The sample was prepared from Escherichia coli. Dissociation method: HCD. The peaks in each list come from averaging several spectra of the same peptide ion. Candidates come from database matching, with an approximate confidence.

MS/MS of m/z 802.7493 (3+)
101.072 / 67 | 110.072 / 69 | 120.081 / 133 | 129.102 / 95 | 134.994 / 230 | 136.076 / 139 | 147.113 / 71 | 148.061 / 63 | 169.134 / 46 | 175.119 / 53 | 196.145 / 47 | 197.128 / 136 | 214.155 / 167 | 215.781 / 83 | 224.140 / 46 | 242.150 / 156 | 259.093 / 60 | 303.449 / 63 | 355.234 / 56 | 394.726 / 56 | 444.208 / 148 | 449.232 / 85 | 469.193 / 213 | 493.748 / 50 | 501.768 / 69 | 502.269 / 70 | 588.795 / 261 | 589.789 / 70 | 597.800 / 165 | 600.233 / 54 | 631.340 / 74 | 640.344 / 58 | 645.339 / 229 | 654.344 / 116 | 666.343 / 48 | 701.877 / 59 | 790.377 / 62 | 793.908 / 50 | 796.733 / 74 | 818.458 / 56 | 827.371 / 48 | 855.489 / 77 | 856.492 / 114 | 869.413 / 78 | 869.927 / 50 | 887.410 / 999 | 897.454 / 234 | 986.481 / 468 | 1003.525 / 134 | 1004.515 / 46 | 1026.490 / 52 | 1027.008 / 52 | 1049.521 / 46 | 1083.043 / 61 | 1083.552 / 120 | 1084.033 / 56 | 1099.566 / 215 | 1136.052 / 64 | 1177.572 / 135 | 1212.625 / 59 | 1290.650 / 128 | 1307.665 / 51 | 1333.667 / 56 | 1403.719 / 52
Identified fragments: 101.07 (a1); 110.07 (imm(H)); 148.06 (y1); 169.13 (int VP-28); 197.13 (int VP); 214.16 (a2); 224.14 (b2-18); 242.15 (b2); 259.09 (y2-18); 355.23 (b3); 394.73 (b7-18(2+)); 444.21 (y7(2+)); 493.75 (y8(2+)); 501.77 (b9-18(2+)); 502.27 (b9-17(2+)); 588.80 (b10-18(2+)); 597.80 (b10(2+)); 645.34 (b11-18(2+)); 654.34 (b11(2+)); 701.88 (b12-18(2+)); 856.49 (b15-18(2+)); 887.41 (y7); 986.48 (y8); 1003.53 (b9-17); 1004.52 (b9-17+i); 1083.04 (y18(2+)); 1083.55 (y18(2+)+i); 1099.57 (y9); 1177.57 (b10-17); 1290.65 (b11-17); 1307.67 (b11); 1403.72 (b12-17)
Shortlist:
- QLINTVHVDM[+43.0058]LIVPLRDEEE, probability 90%
Modified residues: carbamylation on M10; Molecular formula: C104H172N28O35S; Calculated mass: 2405.2261 Da; Matched intensity: 64%; Bond coverage: 7 of 19; Protein match: Universal stress protein A (uspA, P0AED0); Taxon: Escherichia coli; Order not shown by the fragments: Q1-L2, N4-M10, P14-E19